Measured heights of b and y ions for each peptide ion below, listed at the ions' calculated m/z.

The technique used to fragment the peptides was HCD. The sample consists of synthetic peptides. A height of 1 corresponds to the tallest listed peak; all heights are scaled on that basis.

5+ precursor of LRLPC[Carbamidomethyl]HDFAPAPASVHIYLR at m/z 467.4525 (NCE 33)
175.119 = 0.08 y1
270.192 = 0.02 b2
282.679 = 0.01 y4++
288.203 = 0.04 y2
298.153 = 0.01 b7+++
351.208 = 0.21 y5++
352.538 = 0.22 y9+++
376.217 = 0.01 y10+++
383.277 = 0.02 b3
389.213 = 0.05 b6++
400.742 = 0.03 y6++
408.568 = 0.01 y11+++
444.259 = 0.12 y7++
446.727 = 0.89 b7++
451.266 = 0.21 y3
479.777 = 0.21 y8++
520.261 = 0.64 b8++
528.303 = 0.45 y9++
555.779 = 1.00 b9++
563.822 = 0.02 y10++
564.350 = 0.21 y4
604.306 = 0.03 b10++
639.824 = 0.03 b11++
640.360 = 0.06 b5
701.409 = 0.23 y5
777.419 = 0.02 b6
800.478 = 0.04 y6
887.510 = 0.11 y7
892.446 = 0.03 b7
958.547 = 0.07 y8
1039.514 = 0.01 b8
1055.600 = 0.01 y9
1110.551 = 0.02 b9

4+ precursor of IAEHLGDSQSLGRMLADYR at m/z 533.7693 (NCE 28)
175.119 = 0.05 y1
185.128 = 0.10 b2
311.171 = 0.01 b6++
338.182 = 1.00 y2
368.685 = 0.05 b7++
412.201 = 0.06 b8++
451.230 = 0.14 b4
453.209 = 0.04 y3
455.569 = 0.01 b13+++
462.740 = 0.01 y7++
476.230 = 0.05 b9++
491.250 = 0.34 y8++
519.746 = 0.04 b10++
524.246 = 0.06 y4
547.792 = 0.28 y9++
564.314 = 0.07 b5
591.308 = 0.92 y10++
606.969 = 0.18 y16+++
621.336 = 0.02 b6
637.330 = 0.05 y5
649.983 = 0.11 y17+++
655.338 = 0.14 y11++
673.662 = 0.65 y18+++
698.854 = 0.12 y12++
736.362 = 0.12 b7
748.370 = 0.05 b14++
756.367 = 0.06 y13++
784.878 = 0.27 y14++
823.394 = 0.13 b8
840.430 = 0.05 b16++
841.420 = 0.25 y15++
951.453 = 0.01 b9
1038.485 = 0.02 b10

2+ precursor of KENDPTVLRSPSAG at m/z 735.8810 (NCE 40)
147.076 = 0.02 y2
234.108 = 0.02 y3
258.145 = 0.09 b2
331.161 = 0.12 y4
344.193 = 0.01 y7++
372.188 = 0.09 b3
418.193 = 0.06 y5
487.215 = 0.20 b4
492.777 = 0.01 y10++
574.294 = 0.09 y6
584.267 = 0.01 b5
662.846 = 0.01 b12++
685.315 = 0.01 b6
687.378 = 0.13 y7
784.384 = 0.01 b7
786.447 = 0.08 y8
887.495 = 0.09 y9
897.468 = 0.01 b8
984.547 = 1.00 y10
1053.569 = 0.01 b9
1099.574 = 0.03 y11
1140.601 = 0.01 b10
1213.617 = 0.04 y12
1342.660 = 0.01 y13

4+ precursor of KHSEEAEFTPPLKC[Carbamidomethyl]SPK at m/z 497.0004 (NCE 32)
147.113 = 0.03 y1
241.622 = 0.02 b4++
244.166 = 0.06 y2
266.161 = 0.05 b2
306.143 = 0.06 b5++
309.509 = 0.02 y8+++
331.198 = 0.02 y3
341.661 = 0.11 b6++
353.193 = 0.01 b3
366.707 = 0.01 y6++
406.183 = 0.06 b7++
415.234 = 0.13 y7++
463.760 = 1.00 y8++
479.717 = 0.03 b8++
482.236 = 0.04 b4
491.228 = 0.06 y4
514.284 = 0.20 y9++
530.241 = 0.05 b9++
587.818 = 0.12 y10++
611.278 = 0.07 b5
619.323 = 0.07 y5
652.339 = 0.11 y11++
682.315 = 0.08 b6
687.858 = 0.05 y12++
732.407 = 0.05 y6
752.379 = 0.01 y13++
811.358 = 0.07 b7
829.460 = 0.21 y7
926.513 = 0.23 y8
958.427 = 0.02 b8
1027.560 = 0.03 y9
1059.474 = 0.01 b9
1174.629 = 0.01 y10

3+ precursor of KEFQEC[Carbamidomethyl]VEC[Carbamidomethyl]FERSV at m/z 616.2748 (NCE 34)
118.086 = 0.06 y1
205.118 = 0.08 y2
258.145 = 0.07 b2
267.140 = 0.03 b4++
319.169 = 0.05 y5++
331.661 = 0.09 b5++
361.219 = 0.29 y3
399.184 = 0.07 y6++
405.213 = 0.07 b3
411.676 = 0.04 b6++
490.262 = 0.45 y4
533.272 = 0.16 b4
637.330 = 0.75 y5
662.314 = 0.28 b5
797.361 = 1.00 y6
821.853 = 0.02 b12++
822.345 = 0.36 b6
921.413 = 0.17 b7
926.404 = 0.64 y7
1025.472 = 0.10 y8
1050.456 = 0.07 b8
1185.503 = 0.02 y9
1210.487 = 0.01 b9

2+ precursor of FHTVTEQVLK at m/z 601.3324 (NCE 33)
147.113 = 0.33 y1
260.197 = 0.24 y2
285.135 = 1.00 b2
358.174 = 0.04 b6++
359.265 = 0.09 y3
386.182 = 0.11 b3
422.203 = 0.02 b7++
485.251 = 0.02 b4
487.324 = 0.07 y4
527.798 = 0.26 y9++
586.298 = 0.03 b5
616.366 = 0.05 y5
715.341 = 0.03 b6
717.414 = 0.14 y6
816.483 = 0.17 y7
843.400 = 0.09 b7
917.530 = 0.56 y8
942.468 = 0.06 b8

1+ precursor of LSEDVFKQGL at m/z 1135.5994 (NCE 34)
132.102 = 0.10 y1
201.123 = 0.31 b2
317.182 = 0.22 y3
330.166 = 0.12 b3
445.193 = 1.00 b4
445.277 = 0.73 y4
544.261 = 0.40 b5
592.345 = 0.23 y5
947.483 = 0.44 b8
1004.505 = 0.10 b9